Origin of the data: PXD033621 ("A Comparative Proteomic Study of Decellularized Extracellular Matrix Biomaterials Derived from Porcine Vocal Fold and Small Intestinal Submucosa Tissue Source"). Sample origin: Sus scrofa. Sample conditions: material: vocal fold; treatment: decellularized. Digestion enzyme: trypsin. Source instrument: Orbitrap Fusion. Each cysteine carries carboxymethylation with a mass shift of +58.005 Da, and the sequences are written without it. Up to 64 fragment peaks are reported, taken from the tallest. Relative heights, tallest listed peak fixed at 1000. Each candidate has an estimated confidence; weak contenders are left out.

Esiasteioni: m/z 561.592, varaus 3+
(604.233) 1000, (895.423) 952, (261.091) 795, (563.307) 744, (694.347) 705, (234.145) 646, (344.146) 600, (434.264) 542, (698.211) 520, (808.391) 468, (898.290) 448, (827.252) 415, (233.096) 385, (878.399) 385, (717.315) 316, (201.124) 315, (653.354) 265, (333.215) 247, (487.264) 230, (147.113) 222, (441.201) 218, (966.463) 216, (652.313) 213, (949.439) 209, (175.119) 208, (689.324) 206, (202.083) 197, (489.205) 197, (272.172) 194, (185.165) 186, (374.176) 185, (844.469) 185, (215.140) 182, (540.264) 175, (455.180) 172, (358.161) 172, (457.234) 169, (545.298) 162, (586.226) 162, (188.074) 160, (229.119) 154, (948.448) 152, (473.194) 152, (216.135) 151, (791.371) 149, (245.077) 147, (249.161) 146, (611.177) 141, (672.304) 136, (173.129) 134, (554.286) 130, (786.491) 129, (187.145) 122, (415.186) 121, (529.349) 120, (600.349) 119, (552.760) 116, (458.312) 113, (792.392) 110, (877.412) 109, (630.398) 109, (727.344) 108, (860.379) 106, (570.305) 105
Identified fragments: y1 = 147.11 | int TV-CO = 173.13 | int TV = 201.12 | int SN = 202.08 | y2-H2O = 216.14 | int ID = 229.12 | a2 = 233.10 | y2 = 234.15 | b2 = 261.09 | y3 = 333.22 | int IDD = 344.15 | int EID = 358.16 | b3 = 374.18 | int DDLA = 415.19 | y4 = 434.26 | int IDDL = 457.23 | b4 = 489.21 | y5-H2O = 545.30 | y5 = 563.31 | b5-H2O = 586.23 | b5 = 604.23 | a6 = 689.32 | y6 = 694.35 | b6 = 717.32 | y7-NH3 = 791.37 | y7 = 808.39 | y8-H2O = 877.41 | y8-NH3 = 878.40 | y8 = 895.42 | y9-H2O = 948.45 | y9-NH3 = 949.44 | y9 = 966.46
Assignment: MEIDDLASNMETVSK, probability 99%
Modifications: none
Formula: C68H115N17O28S2
Theoretical neutral mass: 1681.7539 Da
Matched intensity: 66%
Cleavages seen: 13 of 14
Measured neutral mass: 1681.754 Da
Order taken from the database: M1-E2